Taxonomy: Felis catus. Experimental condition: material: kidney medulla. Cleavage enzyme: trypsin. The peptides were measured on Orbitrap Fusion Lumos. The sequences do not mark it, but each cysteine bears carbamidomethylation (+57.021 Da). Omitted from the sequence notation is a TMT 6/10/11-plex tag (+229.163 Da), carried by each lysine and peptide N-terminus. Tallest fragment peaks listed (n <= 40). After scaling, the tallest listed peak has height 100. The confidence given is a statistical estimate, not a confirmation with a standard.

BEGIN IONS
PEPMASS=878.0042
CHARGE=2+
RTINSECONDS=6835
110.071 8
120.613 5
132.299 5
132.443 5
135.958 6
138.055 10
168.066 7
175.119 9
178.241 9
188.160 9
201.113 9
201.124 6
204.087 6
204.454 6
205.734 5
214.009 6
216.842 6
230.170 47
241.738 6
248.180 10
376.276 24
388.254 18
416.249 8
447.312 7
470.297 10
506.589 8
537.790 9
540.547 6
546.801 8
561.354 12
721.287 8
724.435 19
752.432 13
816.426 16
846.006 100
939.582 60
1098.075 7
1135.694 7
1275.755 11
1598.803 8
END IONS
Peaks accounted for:
376.276: y1
447.312: y2
561.354: y3
939.582: y7
470.297: y7++
1135.694: y9
416.249: b1
816.426: b5
1275.755: y11-CH4SO
752.432: b5-CH4SO
388.254: a1
846.006: precursor-CH4SO++
230.170: tag ion
Hits:
#1 WM[Oxidation]GPVPPAINAK | 0.99
PTMs: oxidation on M2; Calculated mass: 1753.9955 Da; Error: -0.9 ppm; Intensity explained: 62%; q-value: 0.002; Measured neutral mass: 1753.994 Da; Stretches of unproven order: M2-G3, P4-V5, P6-I9